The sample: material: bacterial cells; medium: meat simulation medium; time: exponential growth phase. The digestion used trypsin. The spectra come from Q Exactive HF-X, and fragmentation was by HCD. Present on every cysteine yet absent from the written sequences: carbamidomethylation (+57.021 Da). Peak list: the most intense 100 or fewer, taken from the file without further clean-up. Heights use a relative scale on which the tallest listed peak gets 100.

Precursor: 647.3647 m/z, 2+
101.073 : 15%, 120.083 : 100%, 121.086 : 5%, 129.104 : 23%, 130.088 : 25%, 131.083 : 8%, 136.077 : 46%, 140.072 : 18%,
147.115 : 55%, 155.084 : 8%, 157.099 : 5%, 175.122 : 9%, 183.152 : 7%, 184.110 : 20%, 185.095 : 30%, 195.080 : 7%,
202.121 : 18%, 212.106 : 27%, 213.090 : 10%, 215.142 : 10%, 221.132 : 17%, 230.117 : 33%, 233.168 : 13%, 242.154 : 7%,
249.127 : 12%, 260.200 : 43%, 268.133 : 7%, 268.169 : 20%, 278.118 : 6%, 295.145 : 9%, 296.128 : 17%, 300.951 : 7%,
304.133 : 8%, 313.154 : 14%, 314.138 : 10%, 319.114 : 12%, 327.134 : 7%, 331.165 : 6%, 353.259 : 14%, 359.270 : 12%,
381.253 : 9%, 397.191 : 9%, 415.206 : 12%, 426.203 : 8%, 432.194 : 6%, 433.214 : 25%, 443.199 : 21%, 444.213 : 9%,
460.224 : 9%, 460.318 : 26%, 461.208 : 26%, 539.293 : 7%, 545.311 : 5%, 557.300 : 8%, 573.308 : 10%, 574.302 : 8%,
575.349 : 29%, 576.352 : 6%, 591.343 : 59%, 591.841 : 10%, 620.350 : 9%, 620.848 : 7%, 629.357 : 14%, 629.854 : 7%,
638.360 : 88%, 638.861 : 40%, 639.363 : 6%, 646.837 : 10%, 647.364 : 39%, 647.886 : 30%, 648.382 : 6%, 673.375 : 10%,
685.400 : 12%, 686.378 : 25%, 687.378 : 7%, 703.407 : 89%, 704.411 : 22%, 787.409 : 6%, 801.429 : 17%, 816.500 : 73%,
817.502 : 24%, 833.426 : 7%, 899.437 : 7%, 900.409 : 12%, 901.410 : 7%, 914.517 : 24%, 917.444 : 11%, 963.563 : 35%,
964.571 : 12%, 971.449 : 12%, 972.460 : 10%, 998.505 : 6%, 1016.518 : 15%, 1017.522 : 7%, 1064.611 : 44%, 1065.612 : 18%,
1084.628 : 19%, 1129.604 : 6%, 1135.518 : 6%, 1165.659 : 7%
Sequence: QTTFIQDTVIK
Reliability: 99%
Mods: none
Elemental formula: C58H96N14O19
Monoisotopic mass: 1292.6976 Da
Precursor mass error: +13.3 ppm
Bond coverage: 10 of 10
Protein match: NAD(P)/FAD-dependent oxidoreductase (RAK27_00695, A0AAW9K4A7)
Residues: 71-81
Organism: Carnobacterium maltaromaticum
Peak annotations: 147.115 is y1, 260.200 is y2, 359.270 is y3, 460.318 is y4, 575.349 is y5, 703.407 is y6, 816.500 is y7, 963.563 is y8, 1064.611 is y9, 1165.659 is y10, 230.117 is b2, 331.165 is b3, 129.104 is y1-18, 130.088 is y1-17, 685.400 is y6-18, 686.378 is y6-17, 212.106 is b2-18, 213.090 is b2-17, 313.154 is b3-18, 314.138 is b3-17, 460.224 is b4-18, 461.208 is b4-17, 573.308 is b5-18, 917.444 is b8-18, 1016.518 is b9-18, 1129.604 is b10-18, 101.073 is a1, 202.121 is a2, 638.360 is p-18^2, 647.364 is p^2, 221.132 is int TF-28, 242.154 is int IQ, 249.127 is int TF, 444.213 is int QDTV, 120.083 is immonium F, 121.086 is immonium F 13C, 576.352 is y5 13C, 638.861 is p-18^2 13C, 639.363 is p-18^2 13C2, 687.378 is y6-17 13C, 704.411 is y6 13C, 817.502 is y7 13C, 964.571 is y8 13C, 1017.522 is b9-18 13C, 1065.612 is y9 13C
Probably co-isolated: LPGIIQQQIER, 2+, precursor 647.89. Ions: 175.122 is y1, 268.169 is b3, 381.253 is b4, 545.311 is y4, 673.375 is y5, 801.429 is y6, 914.517 is y7, 1084.628 is y9